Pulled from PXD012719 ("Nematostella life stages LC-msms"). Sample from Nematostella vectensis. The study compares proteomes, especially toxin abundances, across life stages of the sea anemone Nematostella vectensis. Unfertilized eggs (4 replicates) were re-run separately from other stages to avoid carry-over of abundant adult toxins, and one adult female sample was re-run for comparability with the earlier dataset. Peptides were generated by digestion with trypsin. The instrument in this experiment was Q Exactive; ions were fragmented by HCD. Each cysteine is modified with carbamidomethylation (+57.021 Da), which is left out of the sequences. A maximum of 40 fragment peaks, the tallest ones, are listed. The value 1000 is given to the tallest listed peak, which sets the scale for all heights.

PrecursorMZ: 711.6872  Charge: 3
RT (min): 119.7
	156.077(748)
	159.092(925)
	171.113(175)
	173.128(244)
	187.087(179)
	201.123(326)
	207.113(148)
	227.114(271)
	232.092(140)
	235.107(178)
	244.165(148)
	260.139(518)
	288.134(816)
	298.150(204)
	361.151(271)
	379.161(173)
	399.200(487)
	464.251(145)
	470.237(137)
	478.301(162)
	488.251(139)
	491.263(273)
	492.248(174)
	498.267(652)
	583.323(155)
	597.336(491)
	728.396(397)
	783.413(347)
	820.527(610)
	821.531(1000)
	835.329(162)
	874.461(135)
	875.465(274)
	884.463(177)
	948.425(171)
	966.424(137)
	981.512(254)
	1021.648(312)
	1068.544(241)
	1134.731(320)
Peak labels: 156.077 = y1 | 227.114 = y2 | 298.150 = y3 | 399.200 = y4 | 498.267 = y5 | 597.336 = y6 | 783.413 = y7 | 884.463 = y8 | 981.512 = y9 | 491.263 = y9(2+) | 1068.544 = y10 | 232.092 = b3 | 379.161 = b4 | 492.248 = b5 | 966.424 = b10 | 361.151 = b4-H2O | 835.329 = b9-H2O | 948.425 = b10-H2O | 464.251 = a5 | 173.128 = int SL-CO | 201.123 = int SL | 207.113 = int SF-CO | 235.107 = int SF | 260.139 = int TW-CO | 288.134 = int TW | 583.323 = int PTWVV | 159.092 = Imm-W
Candidate: SGSFICGGSLVSPTWVVTAAH
Probability correct: 99%
Molecular formula: C95H145N25O29S
Monoisotopic mass: 2132.0361 Da
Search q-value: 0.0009
Organism: Nematostella vectensis
Neutral mass: 2132.040 Da
Specificity: one end was not made by the enzyme
Order not shown by the fragments: S1-S3, C6-L10